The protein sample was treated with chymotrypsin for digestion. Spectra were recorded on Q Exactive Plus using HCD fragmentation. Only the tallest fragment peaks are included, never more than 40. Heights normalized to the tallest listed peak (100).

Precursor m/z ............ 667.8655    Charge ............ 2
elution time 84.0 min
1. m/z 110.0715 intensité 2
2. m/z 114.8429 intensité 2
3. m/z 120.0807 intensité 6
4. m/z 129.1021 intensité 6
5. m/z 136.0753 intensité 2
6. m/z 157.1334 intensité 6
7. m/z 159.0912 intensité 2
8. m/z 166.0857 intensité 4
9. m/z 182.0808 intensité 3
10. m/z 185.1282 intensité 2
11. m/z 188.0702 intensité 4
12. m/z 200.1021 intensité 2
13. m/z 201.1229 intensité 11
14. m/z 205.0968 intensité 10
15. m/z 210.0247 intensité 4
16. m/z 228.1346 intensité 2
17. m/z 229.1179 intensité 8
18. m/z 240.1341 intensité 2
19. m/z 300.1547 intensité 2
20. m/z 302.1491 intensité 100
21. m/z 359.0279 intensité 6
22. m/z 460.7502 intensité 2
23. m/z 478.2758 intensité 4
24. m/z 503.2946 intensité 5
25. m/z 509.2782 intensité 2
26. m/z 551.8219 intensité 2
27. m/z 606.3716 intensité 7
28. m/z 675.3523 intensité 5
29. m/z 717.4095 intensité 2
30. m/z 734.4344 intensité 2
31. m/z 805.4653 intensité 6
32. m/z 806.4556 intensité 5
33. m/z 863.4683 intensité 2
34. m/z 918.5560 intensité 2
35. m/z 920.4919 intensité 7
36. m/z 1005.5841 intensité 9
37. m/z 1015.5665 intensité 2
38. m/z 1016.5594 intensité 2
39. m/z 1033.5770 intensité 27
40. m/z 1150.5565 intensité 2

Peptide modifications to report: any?
None to report.

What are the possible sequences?
DLAQKHLGGIPW
Conf.: 99%

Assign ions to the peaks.
y1 (205.0968) | y2 (302.1491) | b2 (229.1179) | b3 (300.1547) | b7 (806.4556) | b8 (863.4683) | b9 (920.4919) | b9^2 (460.7502) | b10 (1033.5770) | b6-H2O (675.3523) | b10-H2O (1015.5665) | b10-NH3 (1016.5594) | a2 (201.1229) | a10 (1005.5841) | LA-CO internal (157.1334) | LA internal (185.1282) | AQ internal (200.1021) | LGG internal (228.1346) | imm(H) (110.0715) | imm(W) (159.0912)

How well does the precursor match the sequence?
Using the theoretical m/z of 667.8644, one obtains an error of +1.6 ppm.